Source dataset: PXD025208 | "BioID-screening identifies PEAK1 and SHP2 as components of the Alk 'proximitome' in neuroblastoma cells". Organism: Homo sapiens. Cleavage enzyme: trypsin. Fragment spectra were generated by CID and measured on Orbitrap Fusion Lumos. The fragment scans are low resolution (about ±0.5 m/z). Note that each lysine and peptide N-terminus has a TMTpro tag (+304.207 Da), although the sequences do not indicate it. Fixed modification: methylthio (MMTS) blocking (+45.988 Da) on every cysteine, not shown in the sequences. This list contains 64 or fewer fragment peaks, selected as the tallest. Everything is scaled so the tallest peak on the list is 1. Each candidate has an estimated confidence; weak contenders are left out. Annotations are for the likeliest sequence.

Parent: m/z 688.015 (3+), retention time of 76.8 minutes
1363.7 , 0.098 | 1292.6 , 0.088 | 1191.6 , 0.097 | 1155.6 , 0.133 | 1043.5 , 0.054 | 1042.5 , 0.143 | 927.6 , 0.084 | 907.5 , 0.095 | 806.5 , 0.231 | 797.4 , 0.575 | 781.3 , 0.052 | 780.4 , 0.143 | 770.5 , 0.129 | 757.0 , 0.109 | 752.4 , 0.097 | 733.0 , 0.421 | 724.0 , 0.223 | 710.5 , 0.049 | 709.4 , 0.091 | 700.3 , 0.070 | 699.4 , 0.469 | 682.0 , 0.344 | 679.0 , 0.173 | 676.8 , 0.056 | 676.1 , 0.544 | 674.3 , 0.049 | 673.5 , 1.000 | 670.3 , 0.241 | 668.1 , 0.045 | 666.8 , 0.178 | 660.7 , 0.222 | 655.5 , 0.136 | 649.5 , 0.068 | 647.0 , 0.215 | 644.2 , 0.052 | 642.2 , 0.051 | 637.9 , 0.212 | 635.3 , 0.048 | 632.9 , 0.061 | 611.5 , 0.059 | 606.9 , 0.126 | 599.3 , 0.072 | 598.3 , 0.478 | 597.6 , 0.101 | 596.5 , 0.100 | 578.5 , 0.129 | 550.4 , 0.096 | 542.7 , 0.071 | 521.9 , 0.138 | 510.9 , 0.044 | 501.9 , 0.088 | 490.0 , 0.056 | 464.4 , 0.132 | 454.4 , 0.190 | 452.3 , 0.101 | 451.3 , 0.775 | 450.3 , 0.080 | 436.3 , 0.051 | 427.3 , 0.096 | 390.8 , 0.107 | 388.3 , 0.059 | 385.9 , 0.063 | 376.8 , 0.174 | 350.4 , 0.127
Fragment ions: 673.5 [b10-H2O++], 451.3 [y1], 797.4 [b12-H2O++], 598.3 [y2], 699.4 [y3], 733.0 [b11++], 682.0 [prec-H2O+++], 806.5 [b12++], 724.0 [b11-H2O++], 647.0 [b9++], 637.9 [b9-H2O++], 780.4 [b5], 1042.5 [b7], 521.9 [b7++], 464.4 [b6++], 770.5 [y4], 350.4 [y3++], 390.8 [b5++], 452.3 [y1 iso1], 596.5 [b8++], 1363.7 [b10], 1191.6 [b8], 752.4 [y4-H2O or a5], 709.4 [b4], 501.9 [y6-H2O++], 1292.6 [b9], 927.6 [b6], 599.3 [y2 iso1], 700.3 [y3 iso1], 385.9 [y4++], 632.9 [y8-H2O++], 1043.5 [b7 iso1], 781.3 [b5 iso1], 436.3 [y5++], 710.5 [b4 iso1], 510.9 [y6++]
Candidate: GLYAAFDCTATM(+15.99)K, probability 0.99
Molecular formula: C78[13C]14H146N16[15N]4O26S3 | Bond coverage: 9 of 12 | Protein match: Pyruvate carboxylase, mitochondrial (PC, P11498) | Residues: 843-855 | Neutral mass: 2061.023 Da